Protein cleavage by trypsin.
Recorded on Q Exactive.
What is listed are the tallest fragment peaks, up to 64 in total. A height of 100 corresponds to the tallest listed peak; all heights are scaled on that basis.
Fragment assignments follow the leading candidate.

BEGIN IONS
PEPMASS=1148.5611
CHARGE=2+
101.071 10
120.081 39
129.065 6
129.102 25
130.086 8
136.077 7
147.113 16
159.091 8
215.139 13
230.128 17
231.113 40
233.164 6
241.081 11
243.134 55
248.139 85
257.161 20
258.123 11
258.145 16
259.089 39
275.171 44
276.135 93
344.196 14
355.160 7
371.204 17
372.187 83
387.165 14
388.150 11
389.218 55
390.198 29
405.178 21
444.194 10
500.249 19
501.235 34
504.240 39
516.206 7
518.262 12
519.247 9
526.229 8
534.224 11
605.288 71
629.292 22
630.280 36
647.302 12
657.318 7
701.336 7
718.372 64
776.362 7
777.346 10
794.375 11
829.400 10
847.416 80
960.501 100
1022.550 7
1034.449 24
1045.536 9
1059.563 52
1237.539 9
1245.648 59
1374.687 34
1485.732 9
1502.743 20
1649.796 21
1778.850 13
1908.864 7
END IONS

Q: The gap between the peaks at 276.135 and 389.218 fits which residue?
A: They sit 113.083 apart, and that matches leucine or isoleucine (L/I) (residue mass 113.084).

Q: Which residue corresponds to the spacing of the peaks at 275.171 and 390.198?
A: Here the gap is 115.027, a match for aspartate (D) with its residue mass of 115.027.

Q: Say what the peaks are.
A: 147.11 = y1+ +K | 275.17 = y2+ +Q | 390.20 = y3+ +D | 504.24 = y4+ +N | 605.29 = y5+ +T | 718.37 = y6+ +L | 847.42 = y7+ +E | 960.50 = y8+ +I | 1059.56 = y9+ +V | 1245.65 = y10+ +W | 1374.69 = y11+ +E | 1502.74 = y12+ +Q | 1649.80 = y13+ +F | 1778.85 = y14+ +E | 276.14 = b2+ +QF | 389.22 = b3+ +L | 518.26 = b4+ +E | 647.30 = b5+ +E | 794.38 = b6+ +F | 1237.54 = b9+ +QEW | 129.10 = y1-H2O+ | 130.09 = y1-NH3+ | 257.16 = y2-H2O+ | 258.15 = y2-NH3+ | 701.34 = y6-NH3+ | 829.40 = y7-H2O+ | 1485.73 = y12-NH3+ | 258.12 = b2-H2O+ | 371.20 = b3-H2O+ | 372.19 = b3-NH3+ | 500.25 = b4-H2O+ | 501.24 = b4-NH3+ | 629.29 = b5-H2O+ | 630.28 = b5-NH3+ | 776.36 = b6-H2O+ | 777.35 = b6-NH3+ | 1034.45 = b8-NH3+ | 101.07 = a1+ | 248.14 = a2+ | 215.14 = internal-LT | 243.13 = internal-LE | 387.17 = internal-EFQ-H2O | 405.18 = internal-EFQ | 519.25 = internal-FLEE | 120.08 = imm F | 159.09 = imm W

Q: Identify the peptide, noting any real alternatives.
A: QFLEEFQEWVIELTNDQK
Match confidence: near certain, 99%

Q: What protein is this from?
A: RsbT co-antagonist protein RsbRB (rsbRB, O34860), residues 67 to 84.

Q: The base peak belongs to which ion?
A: mz=960.501; ion=y8+; description=the last 8 residues (IELTNDQK), charge 1+